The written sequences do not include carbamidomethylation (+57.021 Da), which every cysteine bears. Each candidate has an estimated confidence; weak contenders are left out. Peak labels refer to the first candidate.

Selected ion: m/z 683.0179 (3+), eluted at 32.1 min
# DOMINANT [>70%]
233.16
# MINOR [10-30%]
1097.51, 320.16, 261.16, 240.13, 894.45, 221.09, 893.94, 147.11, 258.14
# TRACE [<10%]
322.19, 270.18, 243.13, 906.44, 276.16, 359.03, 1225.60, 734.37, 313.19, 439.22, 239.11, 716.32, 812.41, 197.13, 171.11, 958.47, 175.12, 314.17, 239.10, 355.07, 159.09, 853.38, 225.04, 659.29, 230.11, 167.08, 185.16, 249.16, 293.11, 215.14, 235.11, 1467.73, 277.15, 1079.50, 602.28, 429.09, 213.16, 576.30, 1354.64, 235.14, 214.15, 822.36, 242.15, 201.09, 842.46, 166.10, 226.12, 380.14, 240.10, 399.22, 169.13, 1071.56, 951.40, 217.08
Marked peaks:
147.11	y1 +K
276.16	y2 +E
439.22	y3 +Y
602.28	y4 +Y
716.32	y5 +N
853.38	y6 +H
1097.51	y8 +PF
1225.60	y9 +K
1354.64	y10 +E
1467.73	y11 +L
734.37	y11++
812.41	y13++ +GV
893.94	y14++ +Y
261.16	b2 +FI
258.14	y2-H2O
1079.50	y8-H2O
233.16	a2
185.16	int VL-CO
213.16	int VL
215.14	int LE-CO
221.09	int YG
243.13	int LE
249.16	int IY-CO
270.18	int GVL
277.15	int IY
293.11	int YE
320.16	int YGV
399.22	int GVLE
659.29	int PFHNY
822.36	int PFHNYY
894.45	y14++ M+1
Possible peptides: {"FIYGVLEKPFHNYYEK": "99%"}
Explained intensity: 66%; Bonds covered: 12 of 15; Protein match: Small ribosomal subunit protein uS4 (rpsD, C7GCX6); Protein positions: 54-69; Taxon: Roseburia intestinalis; Precursor neutral mass: 2046.032 Da; Order not shown by the fragments: F1-I2, G4-V5, P9-F10

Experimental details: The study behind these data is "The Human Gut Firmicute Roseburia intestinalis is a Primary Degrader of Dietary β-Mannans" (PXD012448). The sample derives from Roseburia intestinalis L1-82. Sample details: strain: L1-82; genome: PRJNA30005; medium: YCFA with 0.5% acetylated galactoglucomannan; time: mid-exponential phase. Digest: trypsin. For these measurements the instrument was Q Exactive and fragmentation was done by HCD.